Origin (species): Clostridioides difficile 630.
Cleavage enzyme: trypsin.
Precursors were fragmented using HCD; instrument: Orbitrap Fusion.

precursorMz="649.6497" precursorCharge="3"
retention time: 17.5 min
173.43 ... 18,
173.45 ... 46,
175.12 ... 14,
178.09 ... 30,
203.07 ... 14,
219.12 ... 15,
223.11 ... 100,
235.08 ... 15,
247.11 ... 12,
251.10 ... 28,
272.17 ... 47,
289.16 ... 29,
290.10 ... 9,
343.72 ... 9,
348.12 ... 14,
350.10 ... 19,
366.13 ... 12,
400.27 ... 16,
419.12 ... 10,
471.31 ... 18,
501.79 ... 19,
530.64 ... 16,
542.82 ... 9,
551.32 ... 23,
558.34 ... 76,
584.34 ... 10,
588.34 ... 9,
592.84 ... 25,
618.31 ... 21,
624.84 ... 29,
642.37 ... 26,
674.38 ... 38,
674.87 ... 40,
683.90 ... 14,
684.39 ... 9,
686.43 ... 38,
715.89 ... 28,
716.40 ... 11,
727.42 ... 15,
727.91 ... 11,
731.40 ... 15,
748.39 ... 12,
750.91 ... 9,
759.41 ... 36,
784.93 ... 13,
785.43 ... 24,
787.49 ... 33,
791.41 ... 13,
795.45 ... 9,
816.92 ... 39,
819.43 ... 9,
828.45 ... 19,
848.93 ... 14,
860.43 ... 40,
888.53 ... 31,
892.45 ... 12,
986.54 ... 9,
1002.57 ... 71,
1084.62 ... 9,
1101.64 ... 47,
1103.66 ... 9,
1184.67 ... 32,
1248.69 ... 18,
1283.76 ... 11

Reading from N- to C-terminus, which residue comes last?
Arginine [R].

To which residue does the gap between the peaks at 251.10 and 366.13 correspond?
That is a gap of 115.03, so it matches aspartate (D) (residue mass 115.03).

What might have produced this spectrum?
{"YSDSM(ox)VM(ox)VNTTKSAKPR": "99%"}

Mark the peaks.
{"a2": 223.11, "y5": 558.34, "y9": 1002.57, "y2": 272.17, "y10": 1101.64, "y15-CH4SO²⁺": 816.92, "y12²⁺": 674.38, "y6": 686.43, "y14-CH4SO²⁺": 759.41, "y7": 787.49, "y11-CH4SO": 1184.67, "y8": 888.53, "y11²⁺": 624.84, "b2": 251.10, "y12-CH4SO²⁺": 642.37, "y11-CH4SO²⁺": 592.84, "y10²⁺": 551.32, "DSM(ox) internal": 350.10, "y9²⁺": 501.79, "y4": 471.31, "y11": 1248.69, "y3": 400.27, "SM(ox) internal": 235.08, "M(ox)V-CO internal": 219.12, "b3-H2O": 348.12, "y15²⁺": 848.93, "SD internal": 203.07, "y1": 175.12, "y14²⁺": 791.41, "y16²⁺": 892.45, "M(ox)V internal": 247.11, "b3": 366.13, "y10-NH3": 1084.62, "SDS internal": 290.10, "y10-NH3²⁺": 542.82, "y6²⁺": 343.72}

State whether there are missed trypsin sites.
No cut occurred after K12, so the count is 1.